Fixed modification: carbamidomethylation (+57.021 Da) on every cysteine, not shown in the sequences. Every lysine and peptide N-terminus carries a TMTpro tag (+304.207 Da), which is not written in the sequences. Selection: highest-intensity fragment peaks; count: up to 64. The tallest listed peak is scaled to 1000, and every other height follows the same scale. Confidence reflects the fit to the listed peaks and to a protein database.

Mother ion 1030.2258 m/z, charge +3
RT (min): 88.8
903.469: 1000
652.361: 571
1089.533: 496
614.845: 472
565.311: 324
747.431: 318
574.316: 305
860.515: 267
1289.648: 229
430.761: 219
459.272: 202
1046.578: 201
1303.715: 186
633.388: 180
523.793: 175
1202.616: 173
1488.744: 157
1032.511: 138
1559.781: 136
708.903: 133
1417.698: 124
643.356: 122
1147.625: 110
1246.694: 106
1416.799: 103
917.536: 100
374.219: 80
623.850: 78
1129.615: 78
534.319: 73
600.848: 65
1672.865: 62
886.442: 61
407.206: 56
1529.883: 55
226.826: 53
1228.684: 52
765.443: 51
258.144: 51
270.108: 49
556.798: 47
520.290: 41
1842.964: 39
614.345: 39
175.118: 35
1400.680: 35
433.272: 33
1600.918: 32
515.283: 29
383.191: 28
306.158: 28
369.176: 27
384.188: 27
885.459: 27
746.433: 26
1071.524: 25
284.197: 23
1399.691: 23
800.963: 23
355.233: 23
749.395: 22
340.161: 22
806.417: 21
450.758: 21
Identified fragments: 175.12 y1+ | 306.16 y2+ | 407.21 y3+ | 520.29 y4+ | 749.40 y6+ | 806.42 y7+ | 903.47 y8+ | 1032.51 y9+ | 1089.53 y10+ | 1202.62 y11+ | 1289.65 y12+ | 1417.70 y13+ | 1488.74 y14+ | 1559.78 y15+ | 1672.87 y16+ | 1842.96 y18+ | 433.27 b2+ | 534.32 b3+ | 633.39 b4+ | 747.43 b5+ | 860.52 b6+ | 917.54 b7+ | 1046.58 b8+ | 1147.63 b9+ | 1246.69 b10+ | 1303.72 b11+ | 1416.80 b12+ | 1529.88 b13+ | 1600.92 b14+ | 885.46 y8-H2O+ | 886.44 y8-NH3+ | 1071.52 y10-H2O+ | 1399.69 y13-H2O+ | 1400.68 y13-NH3+ | 1129.62 b9-H2O+ | 1228.68 b10-H2O+ | 258.14 internal TVG | 284.20 internal GII | 355.23 internal GIIA | 384.19 internal PGTQ
Rank 1: GATVNLGETVGIIAAQSIGEPGTQLTMR
Probability correct: 0.99
Modified residues: only the fixed ones
Theoretical neutral mass: 3087.6559 Da
Error: -0.1 ppm
Share of listed intensity explained: 61%
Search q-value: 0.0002
Neutral mass: 3087.656 Da
Order not shown by the fragments: G1-A2, T23-Q24

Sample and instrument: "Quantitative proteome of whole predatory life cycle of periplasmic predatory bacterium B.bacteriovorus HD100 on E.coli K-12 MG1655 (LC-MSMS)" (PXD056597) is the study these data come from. Organism: Bdellovibrio bacteriovorus HD100. Sample details: strain: HD100 and K-12 MG1655; material: cell pellet; genotype: wild type; medium: Ca/HEPES buffer. The peptides come from proteins digested with trypsin. For these measurements the instrument was Orbitrap Fusion Lumos.